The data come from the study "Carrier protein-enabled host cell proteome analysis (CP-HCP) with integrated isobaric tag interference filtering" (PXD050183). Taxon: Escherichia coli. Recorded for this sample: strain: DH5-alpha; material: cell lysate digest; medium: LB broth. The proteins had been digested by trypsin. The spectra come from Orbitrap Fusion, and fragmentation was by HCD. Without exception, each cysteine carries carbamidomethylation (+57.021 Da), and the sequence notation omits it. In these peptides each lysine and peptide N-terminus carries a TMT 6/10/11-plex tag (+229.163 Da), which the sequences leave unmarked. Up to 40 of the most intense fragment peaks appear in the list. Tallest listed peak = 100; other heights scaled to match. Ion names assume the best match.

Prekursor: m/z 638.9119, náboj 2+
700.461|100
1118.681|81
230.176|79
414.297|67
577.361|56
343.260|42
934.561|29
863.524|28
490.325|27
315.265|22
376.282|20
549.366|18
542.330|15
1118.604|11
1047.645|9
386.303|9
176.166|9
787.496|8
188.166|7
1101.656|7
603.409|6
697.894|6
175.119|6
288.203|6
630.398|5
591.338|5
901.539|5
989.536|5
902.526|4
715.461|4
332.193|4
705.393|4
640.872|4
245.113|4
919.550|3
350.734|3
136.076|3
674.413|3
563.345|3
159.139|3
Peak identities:
Y immonium 136.076
a(1) 315.265
b(1) 343.260
y(4) 2+ 350.734
y(1) 376.282
a(2) 386.303
b(2) 414.297
y(2) 490.325
a(3) 549.366
b(3) 577.361
y(3) 603.409
prec-NH3 2+ 630.398
b(4) 674.413
y(4) 700.461
b(5) 787.496
y(5) 863.524
b(6) 901.539
y(6) 934.561
Candidates:
- LAYPINK, near certain
Precursor error: +10.6 ppm | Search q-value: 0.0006 | Source protein: Small ribosomal subunit protein bS6 (rpsF, P0A4D1) | Residues: 47-53 | Neutral mass: 1275.809 Da | Order not shown by the fragments: none